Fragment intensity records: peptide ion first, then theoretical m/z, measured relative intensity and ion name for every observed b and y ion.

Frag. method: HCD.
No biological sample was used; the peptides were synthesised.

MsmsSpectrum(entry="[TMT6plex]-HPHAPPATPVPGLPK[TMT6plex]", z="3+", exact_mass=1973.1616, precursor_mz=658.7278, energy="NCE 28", data=[
    (237.168,0.029,"y2++"),
    (293.710,0.014,"y3++"),
    (301.174,0.029,"b3++"),
    (336.693,0.101,"b4++"),
    (370.747,0.594,"y5++"),
    (376.276,0.058,"y1+"),
    (385.219,0.145,"b5++"),
    (433.745,0.014,"b6++"),
    (468.808,0.043,"y7++"),
    (469.264,0.116,"b7++"),
    (473.328,0.812,"y2+"),
    (519.788,0.217,"b8++"),
    (568.314,0.130,"b9++"),
    (586.413,0.043,"y3+"),
    (601.341,0.130,"b3+"),
    (617.848,0.638,"b10++"),
    (643.434,0.116,"y4+"),
    (651.903,0.377,"y11++"),
    (672.378,0.565,"b4+"),
    (687.421,0.014,"y12++"),
    (694.885,0.058,"b12++"),
    (740.487,1.000,"y5+"),
    (751.427,0.058,"b13++"),
    (769.431,0.014,"b5+"),
    (839.555,0.029,"y6+"),
    (936.608,0.116,"y7+"),
    (1038.568,0.043,"b8+"),
    (1234.689,0.087,"b10+")
])

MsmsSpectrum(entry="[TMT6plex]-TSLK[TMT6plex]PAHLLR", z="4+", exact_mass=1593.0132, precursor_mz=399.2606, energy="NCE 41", data=[
    (175.119,1.000,"y1+"),
    (269.677,0.088,"y4++"),
    (288.203,0.253,"y2+"),
    (331.218,0.165,"b1+"),
    (401.287,0.308,"y3+"),
    (418.250,0.517,"b2+"),
    (444.800,0.571,"b4++"),
    (493.326,0.033,"b5++"),
    (528.845,0.099,"b6++"),
    (531.334,0.110,"b3+"),
    (538.346,0.187,"y4+"),
    (609.383,0.154,"y5+"),
    (706.436,0.099,"y6+")
])

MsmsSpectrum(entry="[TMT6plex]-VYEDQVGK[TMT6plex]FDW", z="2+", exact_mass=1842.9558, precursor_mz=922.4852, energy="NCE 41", data=[
    (205.097,0.020,"y1+"),
    (320.124,0.020,"y2+"),
    (329.239,0.850,"b1+"),
    (492.302,0.340,"b2+"),
    (621.345,0.290,"b3+"),
    (689.393,0.050,"b8++"),
    (736.371,1.000,"b4+"),
    (820.440,0.050,"b10++"),
    (824.450,0.070,"y4+"),
    (864.430,0.430,"b5+"),
    (881.472,0.210,"y5+"),
    (963.498,0.120,"b6+"),
    (980.540,0.060,"y6+"),
    (1020.520,0.090,"b7+"),
    (1108.599,0.040,"y7+"),
    (1223.626,0.050,"y8+"),
    (1352.668,0.020,"y9+"),
    (1515.732,0.020,"y10+")
])

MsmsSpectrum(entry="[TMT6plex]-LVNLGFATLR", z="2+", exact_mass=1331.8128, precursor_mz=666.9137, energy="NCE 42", data=[
    (175.119,1.000,"y1+"),
    (288.203,0.120,"y2+"),
    (343.254,0.840,"b1+"),
    (389.251,0.050,"y3+"),
    (442.323,0.370,"b2+"),
    (460.288,0.070,"y4+"),
    (556.366,0.600,"b3+"),
    (607.356,0.040,"y5+"),
    (664.378,0.200,"y6+"),
    (669.450,0.200,"b4+"),
    (726.471,0.760,"b5+"),
    (777.462,0.120,"y7+"),
    (873.540,0.270,"b6+"),
    (891.505,0.270,"y8+"),
    (944.577,0.150,"b7+"),
    (990.573,0.360,"y9+"),
    (1045.624,0.080,"b8+")
])

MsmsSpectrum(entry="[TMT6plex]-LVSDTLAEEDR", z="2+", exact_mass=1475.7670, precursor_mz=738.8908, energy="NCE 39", data=[
    (175.119,1.000,"y1+"),
    (290.146,0.510,"y2+"),
    (343.254,0.720,"b1+"),
    (417.204,0.030,"y7++"),
    (419.188,0.240,"y3+"),
    (442.323,0.310,"b2+"),
    (529.355,0.090,"b3+"),
    (548.231,0.040,"y4+"),
    (619.268,0.080,"y5+"),
    (644.382,0.530,"b4+"),
    (732.352,0.070,"y6+"),
    (745.429,0.380,"b5+"),
    (833.400,0.540,"y7+"),
    (858.513,0.210,"b6+"),
    (929.551,0.180,"b7+"),
    (948.427,0.060,"y8+"),
    (1035.459,0.220,"y9+"),
    (1058.593,0.120,"b8+"),
    (1134.527,0.280,"y10+"),
    (1187.636,0.050,"b9+"),
    (1302.663,0.130,"b10+")
])

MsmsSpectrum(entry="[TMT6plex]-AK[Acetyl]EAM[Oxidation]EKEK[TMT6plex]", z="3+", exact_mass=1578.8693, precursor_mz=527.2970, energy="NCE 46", data=[
    (236.160,0.100,"b2++"),
    (300.681,0.100,"b3++"),
    (301.207,0.230,"b1+"),
    (336.200,0.060,"b4++"),
    (376.276,0.750,"y1+"),
    (471.313,0.780,"b2+"),
    (505.318,0.950,"y2+"),
    (600.355,1.000,"b3+"),
    (633.413,0.250,"y3+"),
    (671.393,0.590,"b4+"),
    (762.456,0.110,"y4+")
])

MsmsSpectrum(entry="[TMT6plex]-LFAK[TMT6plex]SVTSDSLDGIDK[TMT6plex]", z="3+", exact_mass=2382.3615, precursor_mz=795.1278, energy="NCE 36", data=[
    (343.254,0.333,"b1+"),
    (376.276,1.000,"y1+"),
    (459.812,0.167,"b4++"),
    (490.323,0.167,"b2+"),
    (491.303,0.375,"y2+"),
    (503.328,0.250,"b5++"),
    (552.863,0.333,"b6++"),
    (561.360,0.083,"b3+"),
    (603.387,0.250,"b7++"),
    (604.387,0.125,"y3+"),
    (646.903,0.083,"b8++"),
    (661.408,0.875,"y4+"),
    (704.416,0.833,"b9++"),
    (747.932,0.292,"b10++"),
    (776.435,0.375,"y5+"),
    (804.474,0.125,"b11++"),
    (861.988,0.542,"b12++"),
    (889.519,0.125,"y6+"),
    (890.498,0.208,"b13++"),
    (947.040,0.042,"b14++"),
    (947.530,0.167,"y14++"),
    (976.551,0.333,"y7+"),
    (1004.554,0.167,"b15++"),
    (1021.065,0.125,"y15++"),
    (1091.578,0.083,"y8+"),
    (1178.610,0.125,"y9+"),
    (1279.658,0.125,"y10+"),
    (1407.825,0.042,"b9+"),
    (1465.758,0.042,"y12+")
])

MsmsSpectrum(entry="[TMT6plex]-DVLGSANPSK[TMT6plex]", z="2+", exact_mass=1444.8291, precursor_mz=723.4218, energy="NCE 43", data=[
    (345.197,1.000,"b1+"),
    (376.276,0.210,"y1+"),
    (444.266,0.320,"b2+"),
    (463.308,0.050,"y2+"),
    (557.350,0.120,"b3+"),
    (560.361,0.290,"y3+"),
    (614.371,0.100,"b4+"),
    (674.403,0.060,"y4+"),
    (701.403,0.110,"b5+"),
    (745.441,0.030,"y5+"),
    (772.440,0.050,"b6+"),
    (832.473,0.010,"y6+"),
    (886.483,0.070,"b7+"),
    (889.494,0.040,"y7+"),
    (1002.578,0.010,"y8+")
])

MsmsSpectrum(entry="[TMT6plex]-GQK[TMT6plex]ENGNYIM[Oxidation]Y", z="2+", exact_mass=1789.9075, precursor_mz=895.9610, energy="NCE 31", data=[
    (182.081,0.010,"y1+"),
    (287.192,0.030,"b1+"),
    (329.117,0.130,"y2+"),
    (415.250,0.030,"b2+"),
    (442.201,0.020,"y3+"),
    (508.300,0.070,"b5++"),
    (536.811,0.040,"b6++"),
    (593.833,0.590,"b7++"),
    (675.364,1.000,"b8++"),
    (731.906,0.680,"b9++"),
    (772.508,0.040,"b3+"),
    (805.424,0.200,"b10++"),
    (901.551,0.070,"b4+"),
    (1015.594,0.050,"b5+"),
    (1072.615,0.030,"b6+"),
    (1186.658,0.130,"b7+"),
    (1349.721,0.100,"b8+"),
    (1462.805,0.050,"b9+")
])

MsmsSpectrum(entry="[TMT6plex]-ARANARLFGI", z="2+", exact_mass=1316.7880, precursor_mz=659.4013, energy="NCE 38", data=[
    (132.102,0.133,"y1+"),
    (189.123,0.267,"y2+"),
    (301.207,0.133,"b1+"),
    (336.192,0.200,"y3+"),
    (435.267,1.000,"b6++"),
    (457.308,0.200,"b2+"),
    (491.809,0.133,"b7++"),
    (509.301,0.067,"y9++"),
    (565.343,0.133,"b8++"),
    (593.854,0.600,"b9++"),
    (605.377,0.067,"y5+"),
    (642.388,0.333,"b4+"),
    (676.414,0.067,"y6+"),
    (713.426,0.133,"b5+"),
    (790.457,0.133,"y7+"),
    (861.494,0.333,"y8+")
])